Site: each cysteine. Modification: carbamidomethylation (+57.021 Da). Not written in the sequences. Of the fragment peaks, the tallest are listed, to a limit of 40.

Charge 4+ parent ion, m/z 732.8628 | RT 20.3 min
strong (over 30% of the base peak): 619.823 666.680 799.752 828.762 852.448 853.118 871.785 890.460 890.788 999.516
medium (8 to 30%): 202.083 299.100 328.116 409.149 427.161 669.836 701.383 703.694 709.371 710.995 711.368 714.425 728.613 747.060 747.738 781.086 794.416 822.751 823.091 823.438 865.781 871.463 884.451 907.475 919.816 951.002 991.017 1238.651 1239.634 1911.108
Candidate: DGSGGASGTLQPSSGGGSSNSRERHRLVSK
Confidence: high
Mods: none; Calculated mass: 2927.4194 Da; Matched intensity: 60%; Protein's organism: Homo sapiens; Precursor neutral mass: 2927.422 Da
Fragment assignments: 907.475 -> y17++, 951.002 -> y18++, 999.516 -> y19++, 666.680 -> y19+++, 709.371 -> y20+++, 747.060 -> y21+++, 799.752 -> y23+++, 828.762 -> y24+++, 852.448 -> y25+++, 871.463 -> y26+++, 890.460 -> y27+++, 991.017 -> y19-NH3++, 299.100 -> b4-H2O, 427.161 -> b6-H2O, 728.613 -> p-NH3++++, 202.083 -> int SN, 890.788 -> y27+++ 13C

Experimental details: Species sampled: Homo sapiens. Conditions of this sample: strain: U2OS; treatment: untreated; time: 0 h; extract: His10-SUMO-2 conjugate purification (denaturing). Proteins were subjected to digestion with trypsin. Peptides were fragmented with HCD.